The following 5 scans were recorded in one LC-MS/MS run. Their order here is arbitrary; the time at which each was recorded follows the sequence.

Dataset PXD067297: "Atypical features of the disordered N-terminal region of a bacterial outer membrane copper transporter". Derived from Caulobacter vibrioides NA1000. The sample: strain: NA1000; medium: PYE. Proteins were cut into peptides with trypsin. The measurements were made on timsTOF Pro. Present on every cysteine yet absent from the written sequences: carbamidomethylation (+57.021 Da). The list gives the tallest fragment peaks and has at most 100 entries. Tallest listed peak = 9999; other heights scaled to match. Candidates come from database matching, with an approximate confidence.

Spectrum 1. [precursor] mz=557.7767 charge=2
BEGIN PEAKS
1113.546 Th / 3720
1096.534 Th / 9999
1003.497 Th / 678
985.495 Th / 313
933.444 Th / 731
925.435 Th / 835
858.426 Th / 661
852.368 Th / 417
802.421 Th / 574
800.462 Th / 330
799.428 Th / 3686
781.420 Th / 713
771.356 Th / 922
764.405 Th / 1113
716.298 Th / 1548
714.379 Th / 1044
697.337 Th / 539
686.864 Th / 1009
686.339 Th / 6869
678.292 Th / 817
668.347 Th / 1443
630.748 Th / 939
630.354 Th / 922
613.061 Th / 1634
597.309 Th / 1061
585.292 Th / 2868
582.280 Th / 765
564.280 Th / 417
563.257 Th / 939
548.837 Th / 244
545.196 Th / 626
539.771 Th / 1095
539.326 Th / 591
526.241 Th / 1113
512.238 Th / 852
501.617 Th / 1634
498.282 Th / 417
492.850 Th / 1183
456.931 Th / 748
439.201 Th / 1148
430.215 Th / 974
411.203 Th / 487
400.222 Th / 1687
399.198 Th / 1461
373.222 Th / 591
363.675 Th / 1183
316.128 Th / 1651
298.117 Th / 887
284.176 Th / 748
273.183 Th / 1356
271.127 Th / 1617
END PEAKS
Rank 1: EWLTSVDHK
Probability: 99%
Assignments:
y2+	284.176
b2-H2O+	298.117
b2+	316.128
y3+	399.198
y7++	400.222
b3-H2O+	411.203
y5+	585.292
y6-H2O+	668.347
y6+	686.339
y7-H2O+	781.420
y7+	799.428
y8+	985.495
Recorded at 22.2 min

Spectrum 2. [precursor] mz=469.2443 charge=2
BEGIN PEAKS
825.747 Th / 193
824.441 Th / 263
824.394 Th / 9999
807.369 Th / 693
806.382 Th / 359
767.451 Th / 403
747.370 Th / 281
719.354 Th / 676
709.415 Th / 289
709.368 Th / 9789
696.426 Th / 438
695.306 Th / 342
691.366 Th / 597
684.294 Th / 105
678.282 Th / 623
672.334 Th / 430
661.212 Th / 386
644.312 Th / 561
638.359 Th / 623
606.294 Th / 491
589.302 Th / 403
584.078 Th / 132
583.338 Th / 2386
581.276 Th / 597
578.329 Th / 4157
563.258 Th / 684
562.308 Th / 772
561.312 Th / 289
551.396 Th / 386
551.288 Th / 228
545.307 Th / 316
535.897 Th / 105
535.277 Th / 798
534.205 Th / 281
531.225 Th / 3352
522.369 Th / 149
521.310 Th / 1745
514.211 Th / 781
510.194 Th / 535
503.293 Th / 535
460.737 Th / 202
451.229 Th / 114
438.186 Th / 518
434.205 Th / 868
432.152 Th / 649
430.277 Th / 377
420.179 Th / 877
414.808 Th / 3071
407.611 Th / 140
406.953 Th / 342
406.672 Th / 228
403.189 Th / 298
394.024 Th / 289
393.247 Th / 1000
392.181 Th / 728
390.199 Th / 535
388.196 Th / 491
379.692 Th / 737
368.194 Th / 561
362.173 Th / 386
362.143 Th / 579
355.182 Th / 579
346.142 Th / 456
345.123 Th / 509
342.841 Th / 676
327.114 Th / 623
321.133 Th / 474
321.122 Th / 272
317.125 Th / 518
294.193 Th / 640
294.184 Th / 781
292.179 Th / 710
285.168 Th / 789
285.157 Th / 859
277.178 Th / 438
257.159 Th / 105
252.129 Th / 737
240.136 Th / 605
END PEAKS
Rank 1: LDMGQVFK
Probability: 99%
Assignments:
GQV internal	285.157
y2+	294.184
MGQ internal	317.125
y6++	355.182
y3+	393.247
DMGQ internal	432.152
parent-NH3++	460.737
y4-H2O+	503.293
y4+	521.310
y5-NH3+	561.312
y5+	578.329
b6+	644.312
y6+	709.368
y7-H2O+	806.382
y7-NH3+	807.369
y7+	824.394
Recorded at 33.2 min

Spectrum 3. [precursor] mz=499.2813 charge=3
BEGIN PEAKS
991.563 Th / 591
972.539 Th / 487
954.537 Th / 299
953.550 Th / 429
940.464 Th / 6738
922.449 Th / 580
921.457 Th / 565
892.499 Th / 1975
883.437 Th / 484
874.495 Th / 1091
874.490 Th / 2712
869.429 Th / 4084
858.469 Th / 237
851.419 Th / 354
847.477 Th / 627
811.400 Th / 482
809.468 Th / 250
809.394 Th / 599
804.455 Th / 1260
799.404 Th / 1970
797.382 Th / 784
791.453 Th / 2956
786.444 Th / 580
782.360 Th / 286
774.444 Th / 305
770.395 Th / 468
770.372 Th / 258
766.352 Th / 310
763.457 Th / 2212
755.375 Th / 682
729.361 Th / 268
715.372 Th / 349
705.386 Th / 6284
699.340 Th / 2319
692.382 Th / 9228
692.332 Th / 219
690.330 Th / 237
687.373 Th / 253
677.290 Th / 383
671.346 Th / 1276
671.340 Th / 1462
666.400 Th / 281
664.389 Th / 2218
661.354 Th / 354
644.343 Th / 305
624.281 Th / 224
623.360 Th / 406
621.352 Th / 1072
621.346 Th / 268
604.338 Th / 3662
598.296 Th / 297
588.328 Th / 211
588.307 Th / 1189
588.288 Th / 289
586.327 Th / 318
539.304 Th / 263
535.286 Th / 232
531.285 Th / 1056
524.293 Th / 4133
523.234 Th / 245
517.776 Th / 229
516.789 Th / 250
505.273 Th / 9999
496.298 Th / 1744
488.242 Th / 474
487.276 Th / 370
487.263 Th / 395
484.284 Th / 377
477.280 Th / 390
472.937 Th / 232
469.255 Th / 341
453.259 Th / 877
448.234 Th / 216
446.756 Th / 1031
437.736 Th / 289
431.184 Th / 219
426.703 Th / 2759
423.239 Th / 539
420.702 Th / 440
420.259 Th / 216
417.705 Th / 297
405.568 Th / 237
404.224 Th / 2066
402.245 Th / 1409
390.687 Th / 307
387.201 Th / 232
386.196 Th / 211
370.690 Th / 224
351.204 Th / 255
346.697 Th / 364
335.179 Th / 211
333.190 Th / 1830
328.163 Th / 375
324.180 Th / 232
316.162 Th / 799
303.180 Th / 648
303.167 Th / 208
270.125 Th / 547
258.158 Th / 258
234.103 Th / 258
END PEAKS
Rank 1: RPAQAPAVTVTAGTR
Probability: 99%
Assignments:
y2-H2O+	258.158
y3-NH3+	316.162
y3+	333.190
b7++	346.697
y4-NH3+	387.201
y4+	404.224
b9++	446.756
b4+	453.259
y5-H2O+	487.263
b10-H2O++	487.276
y5-NH3+	488.242
a5+	496.298
y5+	505.273
b5+	524.293
y12++	586.327
y6+	604.338
b6+	621.346
b14++	661.354
a7+	664.389
y7-H2O+	687.373
b7+	692.382
y7+	705.386
a8+	763.457
y8-H2O+	786.444
b8+	791.453
y8+	804.455
y9-NH3+	858.469
b9-H2O+	874.490
b9+	892.499
y10-H2O+	954.537
y10+	972.539
b10+	991.563
Recorded at 16.4 min

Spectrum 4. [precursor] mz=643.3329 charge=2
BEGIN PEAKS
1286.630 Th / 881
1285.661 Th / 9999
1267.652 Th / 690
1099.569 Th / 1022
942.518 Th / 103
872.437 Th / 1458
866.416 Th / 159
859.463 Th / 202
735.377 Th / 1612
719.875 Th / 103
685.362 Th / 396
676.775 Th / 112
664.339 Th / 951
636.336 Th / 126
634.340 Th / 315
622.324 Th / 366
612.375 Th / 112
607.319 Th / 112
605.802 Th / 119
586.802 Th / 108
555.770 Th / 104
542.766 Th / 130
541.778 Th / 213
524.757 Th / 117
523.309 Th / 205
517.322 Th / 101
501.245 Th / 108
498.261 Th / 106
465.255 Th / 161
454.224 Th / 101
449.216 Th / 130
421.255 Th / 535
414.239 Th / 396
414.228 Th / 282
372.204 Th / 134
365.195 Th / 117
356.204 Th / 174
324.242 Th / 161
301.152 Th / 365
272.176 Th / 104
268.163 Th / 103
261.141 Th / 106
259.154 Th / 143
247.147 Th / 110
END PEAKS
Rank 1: SVNLHAGADFVR
Probability: 99%
Assignments:
b3+	301.152
NLH internal	365.195
b4+	414.239
y3+	421.255
y10-NH3++	541.778
y5+	607.319
b6+	622.324
parent-H2O++	634.340
y6+	664.339
y7+	735.377
y8+	872.437
y10+	1099.569
parent+	1285.661
Recorded at 24.6 min

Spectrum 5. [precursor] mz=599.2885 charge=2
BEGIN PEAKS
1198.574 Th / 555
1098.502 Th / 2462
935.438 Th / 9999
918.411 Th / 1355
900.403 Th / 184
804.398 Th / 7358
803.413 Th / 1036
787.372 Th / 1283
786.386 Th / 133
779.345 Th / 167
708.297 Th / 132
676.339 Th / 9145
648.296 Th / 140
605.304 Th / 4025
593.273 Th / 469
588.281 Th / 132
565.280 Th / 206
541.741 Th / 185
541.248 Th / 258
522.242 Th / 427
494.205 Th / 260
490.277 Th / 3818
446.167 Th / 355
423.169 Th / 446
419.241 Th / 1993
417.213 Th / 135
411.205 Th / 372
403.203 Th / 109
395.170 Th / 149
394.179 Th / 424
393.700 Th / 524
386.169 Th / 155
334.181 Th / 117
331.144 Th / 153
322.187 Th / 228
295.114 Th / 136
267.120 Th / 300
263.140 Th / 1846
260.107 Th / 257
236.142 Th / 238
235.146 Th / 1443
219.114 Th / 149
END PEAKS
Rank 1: VYMQADAPFR
Probability: 99%
Assignments:
a2+	235.146
MQ internal	260.107
b2+	263.140
y2+	322.187
MQA internal	331.144
QADA internal	386.169
y7-H2O++	393.700
b3+	394.179
y3+	419.241
YMQ internal	423.169
MQAD internal	446.167
y4+	490.277
YMQA internal	494.205
b4+	522.242
a5+	565.280
y5-NH3+	588.281
b5+	593.273
y5+	605.304
y6+	676.339
b6+	708.297
b7+	779.345
y7-H2O+	786.386
y7-NH3+	787.372
y7+	804.398
y8-NH3+	918.411
y8+	935.438
y9+	1098.502
Recorded at 27.9 min